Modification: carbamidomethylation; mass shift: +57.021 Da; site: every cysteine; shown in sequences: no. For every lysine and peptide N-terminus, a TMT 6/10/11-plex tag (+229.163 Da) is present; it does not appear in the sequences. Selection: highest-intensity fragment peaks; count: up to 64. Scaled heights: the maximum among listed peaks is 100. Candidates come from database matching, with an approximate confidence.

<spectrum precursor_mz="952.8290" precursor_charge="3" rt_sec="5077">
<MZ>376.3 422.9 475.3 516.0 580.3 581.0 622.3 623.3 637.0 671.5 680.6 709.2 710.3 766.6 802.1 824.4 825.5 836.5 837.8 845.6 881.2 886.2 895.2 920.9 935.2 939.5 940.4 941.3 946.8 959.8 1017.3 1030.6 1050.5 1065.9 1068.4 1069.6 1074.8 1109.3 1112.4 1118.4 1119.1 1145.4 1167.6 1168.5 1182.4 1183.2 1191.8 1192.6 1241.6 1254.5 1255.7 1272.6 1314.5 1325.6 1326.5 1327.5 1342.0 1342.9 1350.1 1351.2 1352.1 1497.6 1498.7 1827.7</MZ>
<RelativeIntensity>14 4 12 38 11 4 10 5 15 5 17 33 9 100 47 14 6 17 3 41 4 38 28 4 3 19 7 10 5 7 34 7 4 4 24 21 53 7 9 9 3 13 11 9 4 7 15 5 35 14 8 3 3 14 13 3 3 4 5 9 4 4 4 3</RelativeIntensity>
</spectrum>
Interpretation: KQEADELSGDASVEDDSFVK (99%)
Molecular formula: C114[13C]12H201N26[15N]3O45
Precursor mass error: +0.2 ppm
Matched intensity: 85%
Cleavages seen: 15 of 19
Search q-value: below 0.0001
Protein: SAFB-like transcription modulator (Sltm, Q8CH25)
Position in protein: 86-105
Protein's organism: Mus musculus
Neutral mass: 2855.465 Da
Residues the ladder does not order: K1-E3, A4-D5, G9-D10
Interpreted peaks:
mz,ion
376.3,y1 +K
475.3,y2 +V
622.3,y3 +F
709.2,y4 +S
824.4,y5 +D
939.5,y6 +D
1068.4,y7 +E
1167.6,y8 +V
1254.5,y9 +S
1325.6,y10 +A
1497.6,y12 +GD
422.9,b3++ +KQE
1030.6,b5 +AD
516.0,b5++
580.3,b6++ +E
1272.6,b7 +L
637.0,b7++
680.6,b8++ +S
766.6,b10++ +GD
802.1,b11++ +A
845.6,b12++ +S
895.2,b13++ +V
959.8,b14++ +E
1017.3,b15++ +D
1074.8,b16++ +D
1118.4,b17++ +S
1191.8,b18++ +F
1241.6,b19++ +V
1050.5,y7-H2O
836.5,b12-H2O++
886.2,b13-H2O++
1182.4,b18-H2O++
946.8,precursor-H2O+++
623.3,y3 isotope
710.3,y4 isotope
825.5,y5 isotope
940.4,y6 isotope
1168.5,y8 isotope
1255.7,y9 isotope
1326.5,y10 isotope
1498.7,y12 isotope

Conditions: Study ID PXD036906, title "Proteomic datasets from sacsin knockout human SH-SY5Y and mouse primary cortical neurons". Taxon: Mus musculus. Proteolytic enzyme: trypsin. Fragmentation method: CID. Fragment tolerance: 0.5 m/z.